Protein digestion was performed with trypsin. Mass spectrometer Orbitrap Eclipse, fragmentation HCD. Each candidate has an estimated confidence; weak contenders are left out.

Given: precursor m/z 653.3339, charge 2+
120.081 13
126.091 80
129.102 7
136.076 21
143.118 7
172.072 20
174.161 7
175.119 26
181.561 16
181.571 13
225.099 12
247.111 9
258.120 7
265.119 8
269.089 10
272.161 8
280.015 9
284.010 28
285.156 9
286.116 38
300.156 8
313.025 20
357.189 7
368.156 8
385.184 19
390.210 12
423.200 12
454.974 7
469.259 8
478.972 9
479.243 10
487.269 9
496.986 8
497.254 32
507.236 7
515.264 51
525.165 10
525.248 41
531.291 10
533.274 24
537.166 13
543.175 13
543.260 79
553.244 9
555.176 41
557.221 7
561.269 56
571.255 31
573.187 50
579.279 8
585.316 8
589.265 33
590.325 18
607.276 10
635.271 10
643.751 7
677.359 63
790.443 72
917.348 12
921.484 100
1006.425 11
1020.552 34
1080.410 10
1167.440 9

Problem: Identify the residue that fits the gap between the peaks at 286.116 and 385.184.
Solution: Taking the difference yields 99.068, in agreement with valine (V), residue mass 99.068.

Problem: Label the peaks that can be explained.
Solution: 172.07 (b2), 175.12 (y1), 258.12 (a3), 269.09 (b3-17), 286.12 (b3), 357.19 (a4), 368.16 (b4-17), 385.18 (b4), 390.21 (y3), 590.33 (y5), 677.36 (y6), 790.44 (y7), 921.48 (y8), 1020.55 (y9)

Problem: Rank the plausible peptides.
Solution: NGNVMLSSLTNR
Reliability: 0.99
Also possible: n/a

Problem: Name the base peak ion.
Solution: Ion: y8. m/z: 921.484. Corresponds to the last 8 residues (MLSSLTNR), charge 1+.

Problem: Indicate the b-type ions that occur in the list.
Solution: b2, b3 and b4.

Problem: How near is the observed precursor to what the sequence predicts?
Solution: Taking 653.3326 as the calculated m/z, the error equals +2.0 ppm.